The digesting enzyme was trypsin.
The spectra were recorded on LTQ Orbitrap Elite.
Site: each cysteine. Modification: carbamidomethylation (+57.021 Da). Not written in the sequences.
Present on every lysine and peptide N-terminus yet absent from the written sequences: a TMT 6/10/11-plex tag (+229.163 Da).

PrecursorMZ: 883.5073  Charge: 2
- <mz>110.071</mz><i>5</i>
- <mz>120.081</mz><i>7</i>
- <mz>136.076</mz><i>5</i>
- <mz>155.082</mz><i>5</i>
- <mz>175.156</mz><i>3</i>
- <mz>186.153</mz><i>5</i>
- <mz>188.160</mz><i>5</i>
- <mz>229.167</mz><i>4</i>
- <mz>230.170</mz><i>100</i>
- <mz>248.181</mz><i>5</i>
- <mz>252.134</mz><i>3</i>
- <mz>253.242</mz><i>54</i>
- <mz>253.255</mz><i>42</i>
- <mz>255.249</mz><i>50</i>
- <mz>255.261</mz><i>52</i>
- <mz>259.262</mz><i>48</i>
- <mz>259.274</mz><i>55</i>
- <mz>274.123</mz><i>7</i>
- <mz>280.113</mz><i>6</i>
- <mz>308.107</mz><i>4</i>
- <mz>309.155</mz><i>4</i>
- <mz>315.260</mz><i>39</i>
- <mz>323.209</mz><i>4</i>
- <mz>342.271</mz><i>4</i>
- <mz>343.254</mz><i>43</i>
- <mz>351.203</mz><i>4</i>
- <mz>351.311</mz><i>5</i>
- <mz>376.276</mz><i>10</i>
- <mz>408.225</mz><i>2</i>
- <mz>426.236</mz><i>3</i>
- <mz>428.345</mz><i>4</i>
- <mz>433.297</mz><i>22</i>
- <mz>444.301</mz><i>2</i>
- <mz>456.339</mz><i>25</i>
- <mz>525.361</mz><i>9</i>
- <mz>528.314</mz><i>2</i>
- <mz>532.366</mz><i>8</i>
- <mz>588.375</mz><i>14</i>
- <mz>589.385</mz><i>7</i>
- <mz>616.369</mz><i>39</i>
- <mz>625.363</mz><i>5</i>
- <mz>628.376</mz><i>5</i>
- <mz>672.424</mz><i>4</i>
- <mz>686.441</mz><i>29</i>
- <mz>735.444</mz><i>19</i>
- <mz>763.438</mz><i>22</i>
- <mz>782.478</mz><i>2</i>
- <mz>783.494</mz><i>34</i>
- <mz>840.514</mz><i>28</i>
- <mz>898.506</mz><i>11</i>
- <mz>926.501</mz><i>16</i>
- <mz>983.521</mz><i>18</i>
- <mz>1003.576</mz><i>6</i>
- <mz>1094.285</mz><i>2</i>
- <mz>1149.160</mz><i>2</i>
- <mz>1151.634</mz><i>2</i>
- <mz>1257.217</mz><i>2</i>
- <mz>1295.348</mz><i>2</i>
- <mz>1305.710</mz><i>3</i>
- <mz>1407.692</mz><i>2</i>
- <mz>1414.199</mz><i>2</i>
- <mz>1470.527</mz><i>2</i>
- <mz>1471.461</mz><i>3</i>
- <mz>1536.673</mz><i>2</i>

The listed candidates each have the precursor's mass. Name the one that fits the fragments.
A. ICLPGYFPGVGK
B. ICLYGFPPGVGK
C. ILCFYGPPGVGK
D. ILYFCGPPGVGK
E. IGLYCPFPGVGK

C (ILCFYGPPGVGK). How many b and y ions does each candidate match? 7 for A, 9 for B, 14 for C, 11 for D and 6 for E.

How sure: high
Annotation:
ion	m/z
immonium F	120.08
immonium Y	136.08
int(GP)	155.08
intact tag	230.17
int(GPP)	252.13
int(LC)	274.12
int(CF-CO)	280.11
int(CF)	308.11
int(GPPG)	309.16
a1	315.26
b1	343.25
int(PPGV)	351.20
y1	376.28
int(PPGVG)	408.23
a2	428.35
y2	433.30
b2	456.34
y3	532.37
a3	588.38
y4	589.39
b3	616.37
y5	686.44
a4	735.44
b4	763.44
y6	783.49
y7	840.51
a5	898.51
b5	926.50
b6	983.52
y8	1003.58